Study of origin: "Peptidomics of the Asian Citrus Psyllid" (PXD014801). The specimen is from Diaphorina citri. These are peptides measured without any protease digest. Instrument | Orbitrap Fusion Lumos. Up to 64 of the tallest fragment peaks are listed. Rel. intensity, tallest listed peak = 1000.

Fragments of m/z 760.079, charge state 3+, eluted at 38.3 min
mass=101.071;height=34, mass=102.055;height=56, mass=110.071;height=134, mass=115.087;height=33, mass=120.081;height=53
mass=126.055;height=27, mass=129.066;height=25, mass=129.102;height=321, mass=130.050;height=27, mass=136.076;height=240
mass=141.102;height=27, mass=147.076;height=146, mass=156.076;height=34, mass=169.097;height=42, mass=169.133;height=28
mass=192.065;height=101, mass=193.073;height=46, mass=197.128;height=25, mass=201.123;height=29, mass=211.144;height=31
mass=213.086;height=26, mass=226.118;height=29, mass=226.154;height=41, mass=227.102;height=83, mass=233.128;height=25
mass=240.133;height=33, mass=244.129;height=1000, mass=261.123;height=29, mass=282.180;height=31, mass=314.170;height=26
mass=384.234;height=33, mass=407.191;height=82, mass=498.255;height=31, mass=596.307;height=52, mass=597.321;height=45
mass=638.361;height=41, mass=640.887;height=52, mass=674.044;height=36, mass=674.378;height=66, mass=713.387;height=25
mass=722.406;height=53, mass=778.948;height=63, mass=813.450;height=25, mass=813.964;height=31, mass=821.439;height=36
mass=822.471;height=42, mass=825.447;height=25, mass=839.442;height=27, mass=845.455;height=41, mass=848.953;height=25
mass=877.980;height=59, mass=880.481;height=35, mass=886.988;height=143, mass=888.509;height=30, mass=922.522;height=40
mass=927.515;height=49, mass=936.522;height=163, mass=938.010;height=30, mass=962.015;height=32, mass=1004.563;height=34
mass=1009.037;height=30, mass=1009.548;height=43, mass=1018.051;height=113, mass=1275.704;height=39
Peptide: VQRPDTKHLSLPAISEVYPQ (99%)
Modifications: none
Explained intensity: 71%
Backbone bonds with an ion: 11 of 19
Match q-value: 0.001
Species: Diaphorina citri
Measured neutral mass: 2277.215 Da
Matched peaks:
immonium Q	101.071
immonium E	102.055
immonium H	110.071
y1-H2O	129.066
y1-NH3	130.050
immonium Y	136.076
internal PA-CO	141.102
y1	147.076
internal PA	169.097
internal LS	201.123
internal LP	211.144
internal PD	213.086
y2-H2O	226.118
y2-NH3	227.102
internal YP-CO	233.128
y2	244.129
internal YP	261.123
internal LPA	282.180
b3	384.234
y3	407.191
internal PAISE	498.255
b5	596.307
internal PAISEV	597.321
b11++	638.361
b13++	722.406
b14++	778.948
b15-H2O++	813.450
b15++	822.471
b7	825.447
b16-H2O++	877.980
b16++	886.988
b17-H2O++	927.515
b17++	936.522
b18-H2O++	1009.037
b18-NH3++	1009.548
b18++	1018.051
b11	1275.704